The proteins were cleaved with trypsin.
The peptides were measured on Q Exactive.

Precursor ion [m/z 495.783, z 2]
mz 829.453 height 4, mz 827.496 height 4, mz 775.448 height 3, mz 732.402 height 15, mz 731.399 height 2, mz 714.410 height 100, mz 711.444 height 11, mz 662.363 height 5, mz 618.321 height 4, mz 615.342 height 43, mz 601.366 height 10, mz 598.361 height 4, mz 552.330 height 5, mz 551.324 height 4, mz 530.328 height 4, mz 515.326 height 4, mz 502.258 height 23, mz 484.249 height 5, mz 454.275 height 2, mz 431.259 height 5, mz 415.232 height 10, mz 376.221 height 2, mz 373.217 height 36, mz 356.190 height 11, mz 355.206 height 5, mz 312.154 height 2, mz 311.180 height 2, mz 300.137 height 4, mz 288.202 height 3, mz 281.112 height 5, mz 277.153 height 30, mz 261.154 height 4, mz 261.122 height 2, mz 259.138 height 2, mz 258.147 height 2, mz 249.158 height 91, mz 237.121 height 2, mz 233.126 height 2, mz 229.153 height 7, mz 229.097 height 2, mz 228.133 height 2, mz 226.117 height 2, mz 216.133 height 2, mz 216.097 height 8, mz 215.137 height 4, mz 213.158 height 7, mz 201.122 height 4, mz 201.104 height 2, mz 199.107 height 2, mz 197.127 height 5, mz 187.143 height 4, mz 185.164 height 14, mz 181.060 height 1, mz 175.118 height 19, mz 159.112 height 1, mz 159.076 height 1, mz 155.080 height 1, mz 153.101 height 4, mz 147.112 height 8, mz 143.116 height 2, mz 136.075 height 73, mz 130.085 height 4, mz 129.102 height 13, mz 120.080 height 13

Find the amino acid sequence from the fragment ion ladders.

With a charge of 2+, the precursor at m/z 495.783 amounts to 989.551 Da as a neutral molecule.

The y series goes from the C-terminus, and its starting value is water plus a proton (19.018):
y1 175.118: +156.100 = R
y3 373.217: +198.099 = a gap that fits P + T (order open)
y4 502.258: +129.041 = E
y5 615.342: +113.084 = L/I
y6 714.410: +99.068 = V
y7 827.496: +113.086 = L/I
Between the last y ion and the whole peptide (MH+): 163.06 = Y

Start at 1.007 (a proton) and follow the b series from the N-terminus:
b2 277.153: +276.146 = a gap that fits L/I + Y (order open)
b3 376.221: +99.068 = V

The steps fix YLVLE(198.099 Da)R, where a mass stands for residues that they leave open. Any L could be I.

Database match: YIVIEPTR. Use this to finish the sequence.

- PT: calculated 198.100, observed 198.099
The peptide's calculated mass is 989.555 Da.

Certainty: almost certain
Annotation:
- 714.410: y6
- 249.158: a2
- 136.075: immonium Y
- 615.342: y5
- 373.217: y3
- 277.153: b2
- 502.258: y4
- 175.118: y1
- 185.164: internal-IV-CO
- 356.190: y3-NH3
- 213.158: internal-IV
- 355.206: y3-H2O
- 484.249: y4-H2O
- 827.496: y7
- 199.107: internal-PT
- 376.221: b3
- 259.138: y2-NH3